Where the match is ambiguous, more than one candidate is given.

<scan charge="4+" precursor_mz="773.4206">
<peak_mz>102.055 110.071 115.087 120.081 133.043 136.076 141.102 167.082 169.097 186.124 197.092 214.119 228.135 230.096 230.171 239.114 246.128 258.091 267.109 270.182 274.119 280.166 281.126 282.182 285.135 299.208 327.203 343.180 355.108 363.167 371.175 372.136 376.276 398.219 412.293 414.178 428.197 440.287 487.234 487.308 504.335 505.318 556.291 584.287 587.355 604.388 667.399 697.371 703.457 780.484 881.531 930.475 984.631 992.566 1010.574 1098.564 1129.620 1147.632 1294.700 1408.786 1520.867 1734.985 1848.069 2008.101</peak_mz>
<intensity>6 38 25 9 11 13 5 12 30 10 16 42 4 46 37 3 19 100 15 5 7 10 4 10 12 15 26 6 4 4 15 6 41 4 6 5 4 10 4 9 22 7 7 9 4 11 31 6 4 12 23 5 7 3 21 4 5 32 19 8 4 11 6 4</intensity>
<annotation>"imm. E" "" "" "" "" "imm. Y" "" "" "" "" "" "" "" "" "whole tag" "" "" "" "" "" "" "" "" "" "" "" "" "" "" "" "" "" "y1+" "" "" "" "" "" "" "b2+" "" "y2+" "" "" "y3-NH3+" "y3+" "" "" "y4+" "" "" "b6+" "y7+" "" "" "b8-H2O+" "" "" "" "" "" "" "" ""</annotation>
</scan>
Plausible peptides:
#1 [TMT6plex]-KEEENASVIDSAELQAYPALVVEK[TMT6plex] (confidence 0.75)
#2 K[TMT6plex]EEENASVIDSAELQAYPALVVEK[TMT6plex] (confidence 0.10)
From protein: DNA-dependent protein kinase catalytic subunit (PRKDC, P78527)
Species: Homo sapiens

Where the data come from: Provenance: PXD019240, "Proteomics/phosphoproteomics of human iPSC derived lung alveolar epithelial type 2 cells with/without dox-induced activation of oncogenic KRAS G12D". The origin of the sample is Homo sapiens. Conditions of this sample: strain: iPSC line with NKX2-1 GFP and SFTPC tdTomato reporters; material: iPSC-derived alveolar epithelial type 2 cells; genotype: doxycycline-inducible KRAS G12D in AAVS1; extract: whole proteome; tmt mix: doxycycline vs vehicle. Proteolysis: trypsin. Instrument | Q Exactive HF-X. The software merged each recognised isotope cluster into one peak at charge 1.